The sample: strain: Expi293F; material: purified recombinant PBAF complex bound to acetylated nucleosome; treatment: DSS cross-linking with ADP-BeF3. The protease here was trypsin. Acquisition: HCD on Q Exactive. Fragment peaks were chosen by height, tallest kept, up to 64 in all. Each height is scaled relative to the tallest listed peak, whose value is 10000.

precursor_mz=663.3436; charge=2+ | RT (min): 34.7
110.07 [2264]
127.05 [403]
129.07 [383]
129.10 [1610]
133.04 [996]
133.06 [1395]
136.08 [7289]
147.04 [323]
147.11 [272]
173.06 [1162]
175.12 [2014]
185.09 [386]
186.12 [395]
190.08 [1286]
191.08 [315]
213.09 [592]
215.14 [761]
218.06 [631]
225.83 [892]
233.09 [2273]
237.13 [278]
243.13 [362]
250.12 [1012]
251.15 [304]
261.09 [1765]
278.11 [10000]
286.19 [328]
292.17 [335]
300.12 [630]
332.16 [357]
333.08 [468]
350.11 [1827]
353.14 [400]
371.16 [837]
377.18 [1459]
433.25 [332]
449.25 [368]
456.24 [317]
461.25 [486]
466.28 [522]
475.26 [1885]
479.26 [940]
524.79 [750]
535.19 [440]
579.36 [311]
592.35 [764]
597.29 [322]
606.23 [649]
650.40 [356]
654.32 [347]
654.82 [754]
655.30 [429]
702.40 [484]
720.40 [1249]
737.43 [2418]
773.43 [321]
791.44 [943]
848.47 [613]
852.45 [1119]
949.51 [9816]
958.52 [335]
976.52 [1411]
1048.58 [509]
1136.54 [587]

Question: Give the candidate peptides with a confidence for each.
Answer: YNVPN[+0.9840]SAIYKR, probability 99%

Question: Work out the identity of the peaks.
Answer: 278.11: b(2)+ | 949.51: y(8)+ | 136.08: immonium Y | 737.43: y(6)+ | 175.12: y(1)+ | 475.26: y(8)++ | 261.09: b(2)-NH3+ | 377.18: b(3)+ | 720.40: y(6)-NH3+ | 852.45: y(7)+ | 250.12: a(2)+ | 371.16: internal PN[+0.9840]SA | 524.79: y(9)++ | 300.12: internal PN[+0.9840]S | 213.09: internal PN[+0.9840] | 466.28: y(3)+ | 1048.58: y(9)+ | 185.09: internal PN[+0.9840]-CO | 449.25: y(3)-NH3+ | 650.40: y(5)+ | 292.17: internal YK | 286.19: y(2)-NH3+ | 579.36: y(4)+

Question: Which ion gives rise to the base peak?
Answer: m/z 278.11, ion b(2)+, the first 2 residues (YN), charge 1+.

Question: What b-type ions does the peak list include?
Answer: b2 and b3.

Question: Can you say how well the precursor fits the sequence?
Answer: The calculated m/z is 663.3461, so the error is -3.7 ppm.